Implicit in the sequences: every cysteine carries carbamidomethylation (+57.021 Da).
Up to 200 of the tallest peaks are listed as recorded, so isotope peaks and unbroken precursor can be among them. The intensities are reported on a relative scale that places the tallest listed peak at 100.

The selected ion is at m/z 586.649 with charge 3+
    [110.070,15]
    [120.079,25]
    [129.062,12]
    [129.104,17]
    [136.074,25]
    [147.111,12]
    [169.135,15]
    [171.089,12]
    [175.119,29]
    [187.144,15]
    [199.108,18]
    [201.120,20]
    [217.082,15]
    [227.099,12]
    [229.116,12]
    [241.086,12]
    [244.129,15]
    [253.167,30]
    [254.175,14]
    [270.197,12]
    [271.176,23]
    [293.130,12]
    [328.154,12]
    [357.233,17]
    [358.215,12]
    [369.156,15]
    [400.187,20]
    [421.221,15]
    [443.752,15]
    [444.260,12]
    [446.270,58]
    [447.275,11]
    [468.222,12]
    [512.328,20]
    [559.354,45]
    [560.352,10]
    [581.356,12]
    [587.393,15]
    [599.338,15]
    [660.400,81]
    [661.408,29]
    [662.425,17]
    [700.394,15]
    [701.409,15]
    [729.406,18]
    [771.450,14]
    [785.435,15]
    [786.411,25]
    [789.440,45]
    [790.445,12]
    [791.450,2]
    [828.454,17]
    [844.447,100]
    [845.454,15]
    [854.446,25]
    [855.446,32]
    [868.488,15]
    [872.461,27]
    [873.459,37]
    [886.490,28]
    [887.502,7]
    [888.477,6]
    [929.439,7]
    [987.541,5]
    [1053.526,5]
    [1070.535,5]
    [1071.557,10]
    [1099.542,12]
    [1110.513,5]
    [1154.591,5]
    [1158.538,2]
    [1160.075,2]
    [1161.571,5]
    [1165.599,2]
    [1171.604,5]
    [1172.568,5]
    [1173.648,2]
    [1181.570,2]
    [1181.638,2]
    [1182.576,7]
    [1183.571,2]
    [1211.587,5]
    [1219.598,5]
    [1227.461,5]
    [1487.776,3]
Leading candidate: LRLESEGSPETLASLR (confidence 99%)
Formula: C74H128N22O27
Monoisotopic mass: 1756.9319 Da
Share of listed intensity explained: 49%
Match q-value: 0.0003
Source protein: Very-long-chain (3R)-3-hydroxyacyl-CoA dehydratase (HACD3, A0A5F9CD81)
Precursor neutral mass: 1756.925 Da
Explained peaks:
a8+ 844.45
y6+ 660.40
y4+ 446.27
y5+ 559.35
y7+ 789.44
b2-NH3+ 253.17
y6+ 13C 661.41
y1+ 175.12
y8+ 886.49
b8+ 872.46
b8-H2O+ 854.45
y2-NH3+ 271.18
b4+ 512.33
a8+ 13C 845.45
y8-H2O+ 868.49
b5+ 599.34
y8++ 443.75
y7-H2O+ 771.45
b2+ 270.20
y3-NH3+ 358.22
y7+ 13C 790.45
y4+ 13C 447.28
y5+ 13C 560.35
b11-NH3+ 1182.58
y8+ 13C 887.50
b11-H2O+ 1181.57
y7+ 13C2 791.45
b11-NH3+ 13C 1183.57

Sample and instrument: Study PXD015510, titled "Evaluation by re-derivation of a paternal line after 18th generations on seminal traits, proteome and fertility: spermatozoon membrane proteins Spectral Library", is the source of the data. Sample species: Oryctolagus cuniculus cuniculus. Sample details: strain: paternal line R; material: spermatozoa. The proteins underwent trypsin digestion. Instrument = TripleTOF 5600.